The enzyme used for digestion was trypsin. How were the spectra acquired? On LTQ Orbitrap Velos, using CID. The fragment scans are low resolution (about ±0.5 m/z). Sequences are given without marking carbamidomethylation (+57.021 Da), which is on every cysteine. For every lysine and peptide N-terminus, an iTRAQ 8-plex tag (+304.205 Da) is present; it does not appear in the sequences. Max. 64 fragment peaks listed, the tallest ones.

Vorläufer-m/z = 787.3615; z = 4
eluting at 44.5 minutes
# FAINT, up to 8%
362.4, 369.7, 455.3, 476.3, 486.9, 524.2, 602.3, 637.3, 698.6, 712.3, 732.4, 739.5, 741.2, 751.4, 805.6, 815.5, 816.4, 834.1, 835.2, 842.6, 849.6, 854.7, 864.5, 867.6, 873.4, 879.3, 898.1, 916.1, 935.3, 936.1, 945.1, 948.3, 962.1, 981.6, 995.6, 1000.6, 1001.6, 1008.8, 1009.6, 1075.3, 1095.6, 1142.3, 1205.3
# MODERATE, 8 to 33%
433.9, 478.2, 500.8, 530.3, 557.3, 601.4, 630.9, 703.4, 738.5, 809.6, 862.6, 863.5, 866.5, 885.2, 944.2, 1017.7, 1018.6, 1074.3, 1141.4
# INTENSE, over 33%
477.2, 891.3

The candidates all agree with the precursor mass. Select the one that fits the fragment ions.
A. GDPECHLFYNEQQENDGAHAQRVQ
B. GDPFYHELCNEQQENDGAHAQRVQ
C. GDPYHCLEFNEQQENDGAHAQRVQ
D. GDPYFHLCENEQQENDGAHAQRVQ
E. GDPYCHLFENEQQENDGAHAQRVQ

A, which is GDPECHLFYNEQQENDGAHAQRVQ.

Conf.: confident, 99%
Fragment ions:
b1	362.4
y8++	433.9
b2	477.2
b2 13C	478.2
b6++	500.8
y4	530.3
b7++ or b3-NH3	557.3
y5	601.4
y5 13C	602.3
b8++	630.9
b4	703.4
y6	738.5
y6 13C	739.5
y14++	805.6
y7 or y20-H2O+++	809.6
y15++	862.6
b5	863.5
b5 13C	864.5
y8	866.5
b12++	898.1
y16++	944.2
y9	981.6
b6	1000.6
b6 13C	1001.6
y17++ or b14-H2O++	1017.7
y18++	1074.3
b16++	1141.4
b18++	1205.3